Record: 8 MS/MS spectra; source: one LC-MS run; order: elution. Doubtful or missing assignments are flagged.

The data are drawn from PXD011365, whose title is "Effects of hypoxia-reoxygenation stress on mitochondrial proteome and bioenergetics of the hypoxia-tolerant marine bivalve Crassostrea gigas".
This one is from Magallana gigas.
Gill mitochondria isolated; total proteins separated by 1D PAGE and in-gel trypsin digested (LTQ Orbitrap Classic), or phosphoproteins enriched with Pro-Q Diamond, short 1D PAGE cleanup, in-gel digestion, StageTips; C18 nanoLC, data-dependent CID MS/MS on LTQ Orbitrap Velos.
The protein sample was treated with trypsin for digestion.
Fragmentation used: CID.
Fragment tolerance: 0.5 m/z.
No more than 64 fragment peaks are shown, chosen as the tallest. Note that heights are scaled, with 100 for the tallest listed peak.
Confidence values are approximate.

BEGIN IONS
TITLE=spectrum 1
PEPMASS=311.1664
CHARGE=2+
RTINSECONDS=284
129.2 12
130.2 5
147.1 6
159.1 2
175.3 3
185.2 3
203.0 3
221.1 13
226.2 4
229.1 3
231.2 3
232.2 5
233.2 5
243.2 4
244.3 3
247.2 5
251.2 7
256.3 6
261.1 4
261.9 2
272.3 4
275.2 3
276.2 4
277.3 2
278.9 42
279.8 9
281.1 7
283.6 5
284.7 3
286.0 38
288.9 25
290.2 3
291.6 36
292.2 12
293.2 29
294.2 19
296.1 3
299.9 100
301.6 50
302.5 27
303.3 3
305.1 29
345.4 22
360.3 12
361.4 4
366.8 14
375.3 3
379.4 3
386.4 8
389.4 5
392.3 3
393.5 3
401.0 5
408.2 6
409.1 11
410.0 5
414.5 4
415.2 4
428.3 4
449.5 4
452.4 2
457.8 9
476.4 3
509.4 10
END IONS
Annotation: none made
Peptide candidates: no reliable match

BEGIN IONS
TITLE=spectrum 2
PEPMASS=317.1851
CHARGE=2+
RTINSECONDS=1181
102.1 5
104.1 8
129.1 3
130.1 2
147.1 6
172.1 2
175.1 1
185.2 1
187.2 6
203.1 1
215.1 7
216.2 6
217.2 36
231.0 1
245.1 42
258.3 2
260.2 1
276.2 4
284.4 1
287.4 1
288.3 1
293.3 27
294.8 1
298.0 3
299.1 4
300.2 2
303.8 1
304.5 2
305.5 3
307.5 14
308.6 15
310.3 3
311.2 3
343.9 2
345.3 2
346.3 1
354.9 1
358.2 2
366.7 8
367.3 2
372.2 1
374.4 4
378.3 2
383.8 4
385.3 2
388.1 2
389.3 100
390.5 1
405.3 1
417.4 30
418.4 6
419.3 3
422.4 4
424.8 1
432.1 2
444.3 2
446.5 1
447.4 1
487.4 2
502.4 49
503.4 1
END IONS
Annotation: none made
Peptide candidates: unassigned

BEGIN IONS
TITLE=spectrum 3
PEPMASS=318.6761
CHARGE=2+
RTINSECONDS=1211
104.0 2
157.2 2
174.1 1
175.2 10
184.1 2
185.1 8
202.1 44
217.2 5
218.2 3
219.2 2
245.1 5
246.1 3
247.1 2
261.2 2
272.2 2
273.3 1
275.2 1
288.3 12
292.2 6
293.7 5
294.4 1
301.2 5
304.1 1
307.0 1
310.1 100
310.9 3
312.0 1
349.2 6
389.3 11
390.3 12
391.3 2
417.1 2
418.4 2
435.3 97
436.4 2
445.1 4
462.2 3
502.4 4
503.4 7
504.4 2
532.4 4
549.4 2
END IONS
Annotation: none made
Peptide candidates: unidentified

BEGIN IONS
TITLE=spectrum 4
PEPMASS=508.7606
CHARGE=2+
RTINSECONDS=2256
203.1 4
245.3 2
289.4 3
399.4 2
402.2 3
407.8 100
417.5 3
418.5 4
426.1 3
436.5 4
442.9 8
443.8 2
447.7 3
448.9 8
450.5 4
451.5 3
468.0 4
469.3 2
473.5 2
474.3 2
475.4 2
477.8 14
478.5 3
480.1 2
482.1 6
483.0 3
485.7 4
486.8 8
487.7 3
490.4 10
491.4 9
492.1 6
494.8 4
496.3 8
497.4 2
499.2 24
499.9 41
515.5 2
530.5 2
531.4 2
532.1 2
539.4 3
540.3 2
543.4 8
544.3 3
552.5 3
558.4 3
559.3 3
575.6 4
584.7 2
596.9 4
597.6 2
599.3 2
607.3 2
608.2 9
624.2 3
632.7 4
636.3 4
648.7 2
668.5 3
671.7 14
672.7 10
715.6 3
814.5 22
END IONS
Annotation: none made
Peptide candidates: unassigned

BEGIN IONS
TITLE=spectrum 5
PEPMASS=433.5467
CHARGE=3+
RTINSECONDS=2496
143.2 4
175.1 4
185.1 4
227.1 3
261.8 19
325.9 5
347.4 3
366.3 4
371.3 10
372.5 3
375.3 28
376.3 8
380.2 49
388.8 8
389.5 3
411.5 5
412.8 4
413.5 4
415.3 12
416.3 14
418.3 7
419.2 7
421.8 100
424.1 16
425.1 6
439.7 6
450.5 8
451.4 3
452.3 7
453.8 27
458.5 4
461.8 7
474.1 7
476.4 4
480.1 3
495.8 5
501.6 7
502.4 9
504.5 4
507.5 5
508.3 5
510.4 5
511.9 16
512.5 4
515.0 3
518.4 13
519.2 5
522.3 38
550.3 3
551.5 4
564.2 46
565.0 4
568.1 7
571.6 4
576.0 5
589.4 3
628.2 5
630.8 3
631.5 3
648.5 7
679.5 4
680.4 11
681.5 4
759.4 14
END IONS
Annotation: none made
Peptide candidates: not identified

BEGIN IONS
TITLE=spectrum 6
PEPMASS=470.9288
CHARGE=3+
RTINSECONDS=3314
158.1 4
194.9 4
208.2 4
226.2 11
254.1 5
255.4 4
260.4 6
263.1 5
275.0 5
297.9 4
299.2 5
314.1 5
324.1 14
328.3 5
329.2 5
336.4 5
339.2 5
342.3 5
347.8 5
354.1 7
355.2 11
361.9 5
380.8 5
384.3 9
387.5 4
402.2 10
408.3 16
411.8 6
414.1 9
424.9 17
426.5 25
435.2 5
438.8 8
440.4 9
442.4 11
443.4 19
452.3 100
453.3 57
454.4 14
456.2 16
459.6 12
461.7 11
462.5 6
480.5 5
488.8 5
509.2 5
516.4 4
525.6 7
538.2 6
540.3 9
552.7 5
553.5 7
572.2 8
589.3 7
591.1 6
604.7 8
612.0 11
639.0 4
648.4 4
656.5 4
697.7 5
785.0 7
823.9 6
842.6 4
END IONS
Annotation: none made
Peptide candidates: unassigned

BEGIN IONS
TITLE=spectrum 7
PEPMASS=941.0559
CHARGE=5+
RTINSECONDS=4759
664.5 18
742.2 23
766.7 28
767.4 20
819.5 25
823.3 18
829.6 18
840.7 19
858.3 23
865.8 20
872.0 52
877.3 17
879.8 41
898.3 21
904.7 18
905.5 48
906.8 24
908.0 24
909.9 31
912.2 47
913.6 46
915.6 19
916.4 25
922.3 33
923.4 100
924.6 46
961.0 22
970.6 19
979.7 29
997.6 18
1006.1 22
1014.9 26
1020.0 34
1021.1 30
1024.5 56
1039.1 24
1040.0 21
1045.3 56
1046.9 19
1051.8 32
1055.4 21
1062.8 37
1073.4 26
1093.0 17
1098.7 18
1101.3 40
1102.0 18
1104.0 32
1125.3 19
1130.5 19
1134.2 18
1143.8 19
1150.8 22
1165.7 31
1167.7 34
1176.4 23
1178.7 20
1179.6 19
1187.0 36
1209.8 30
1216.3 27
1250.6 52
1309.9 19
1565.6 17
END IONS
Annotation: 766.7 (y12++); 879.8 (y14++); 979.7 (y16++); 1045.3 (y17++); 1104.0 (y28+++); 1187.0 (b21++); 1250.6 (b22++); 1165.7 (y19++ or b10)
Peptide candidates: {"PEPEHMEEGEVETFAFQAEIAQLMSLIINTFYSNKEIFLR": "low"}

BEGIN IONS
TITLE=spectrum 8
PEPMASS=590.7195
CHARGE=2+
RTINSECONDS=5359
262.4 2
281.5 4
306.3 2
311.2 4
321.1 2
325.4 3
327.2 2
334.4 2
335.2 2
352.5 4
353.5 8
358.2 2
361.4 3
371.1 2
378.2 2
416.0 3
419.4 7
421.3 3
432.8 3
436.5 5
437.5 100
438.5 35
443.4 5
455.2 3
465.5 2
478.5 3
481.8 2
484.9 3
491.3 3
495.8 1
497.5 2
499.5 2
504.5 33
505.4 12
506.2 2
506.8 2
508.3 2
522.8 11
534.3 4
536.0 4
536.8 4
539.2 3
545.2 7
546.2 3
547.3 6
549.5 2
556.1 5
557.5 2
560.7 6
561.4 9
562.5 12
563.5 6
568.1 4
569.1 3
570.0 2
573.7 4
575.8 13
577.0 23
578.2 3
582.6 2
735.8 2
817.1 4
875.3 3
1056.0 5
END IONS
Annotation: none made
Peptide candidates: unidentified